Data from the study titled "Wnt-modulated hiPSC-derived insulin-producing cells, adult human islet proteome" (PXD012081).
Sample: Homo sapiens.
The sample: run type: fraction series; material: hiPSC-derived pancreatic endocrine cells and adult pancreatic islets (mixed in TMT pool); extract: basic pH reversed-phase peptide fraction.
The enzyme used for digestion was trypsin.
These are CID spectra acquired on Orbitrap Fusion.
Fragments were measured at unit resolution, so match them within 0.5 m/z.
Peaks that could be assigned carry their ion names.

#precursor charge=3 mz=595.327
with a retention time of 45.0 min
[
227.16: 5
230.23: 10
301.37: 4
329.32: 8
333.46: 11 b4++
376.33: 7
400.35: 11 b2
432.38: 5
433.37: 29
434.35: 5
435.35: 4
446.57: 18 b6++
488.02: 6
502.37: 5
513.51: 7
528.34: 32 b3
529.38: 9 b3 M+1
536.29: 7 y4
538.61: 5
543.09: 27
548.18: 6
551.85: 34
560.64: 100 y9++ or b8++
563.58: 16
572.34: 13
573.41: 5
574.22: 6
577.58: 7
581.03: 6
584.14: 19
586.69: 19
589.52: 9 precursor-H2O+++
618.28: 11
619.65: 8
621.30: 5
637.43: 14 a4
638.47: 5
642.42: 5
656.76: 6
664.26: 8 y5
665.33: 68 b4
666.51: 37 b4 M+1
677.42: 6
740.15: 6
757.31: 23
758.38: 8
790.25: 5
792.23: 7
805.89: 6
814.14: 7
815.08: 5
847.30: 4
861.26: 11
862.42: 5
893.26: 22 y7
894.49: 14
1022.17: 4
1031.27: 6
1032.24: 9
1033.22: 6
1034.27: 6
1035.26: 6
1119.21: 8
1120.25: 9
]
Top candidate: [TMT6plex]-GLQHPETQQTFIR
Confidence: confident
Could also be: none close
Modifications: a TMT 6/10/11-plex tag on the N-terminus | Intensity explained: 43% | Bond coverage: 6 of 12 | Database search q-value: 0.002 | From protein: Transmembrane and coiled-coil domain-containing protein 6 (TMCO6, Q96DC7) | Protein positions: 93-105 | Protein's organism: Homo sapiens | Observed mass: 1782.959 Da | Residues the ladder does not order: G1-L2, P5-E6, T7-Q8, T10-R13